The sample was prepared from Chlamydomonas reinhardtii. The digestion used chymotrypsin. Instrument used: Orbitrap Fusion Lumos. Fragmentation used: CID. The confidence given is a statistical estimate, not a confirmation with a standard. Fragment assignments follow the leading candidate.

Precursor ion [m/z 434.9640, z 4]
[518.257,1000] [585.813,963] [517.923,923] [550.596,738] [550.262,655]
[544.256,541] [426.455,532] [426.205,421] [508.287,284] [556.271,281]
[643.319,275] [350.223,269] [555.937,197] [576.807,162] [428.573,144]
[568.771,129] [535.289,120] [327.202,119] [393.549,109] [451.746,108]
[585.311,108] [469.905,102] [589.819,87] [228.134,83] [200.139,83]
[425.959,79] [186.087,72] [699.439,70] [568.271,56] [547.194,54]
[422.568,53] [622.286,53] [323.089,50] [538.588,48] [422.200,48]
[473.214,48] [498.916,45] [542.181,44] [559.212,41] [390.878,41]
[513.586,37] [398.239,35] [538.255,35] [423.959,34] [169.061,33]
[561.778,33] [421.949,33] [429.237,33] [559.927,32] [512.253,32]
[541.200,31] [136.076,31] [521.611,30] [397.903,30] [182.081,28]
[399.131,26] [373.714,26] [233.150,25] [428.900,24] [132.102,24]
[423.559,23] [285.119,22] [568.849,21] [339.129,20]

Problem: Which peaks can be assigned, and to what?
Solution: y1 = 182.081, y7^2 = 451.746, y8^2 = 508.287, y9^2 = 589.819, y9^3 = 393.549, y11^3 = 469.905, y12^3 = 498.916, y13^3 = 517.923, y14^3 = 555.937, b2 = 186.087, b6 = 559.212, b2-NH3 = 169.061, b6-H2O = 541.200, b6-NH3 = 542.181, immonium Y = 136.076, y13^3 M+1 = 518.257, y14^3 M+1 = 556.271

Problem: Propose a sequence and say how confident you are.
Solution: ANGSNDYLAREKVHY (confident, 99%)

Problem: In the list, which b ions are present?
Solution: b2 and b6.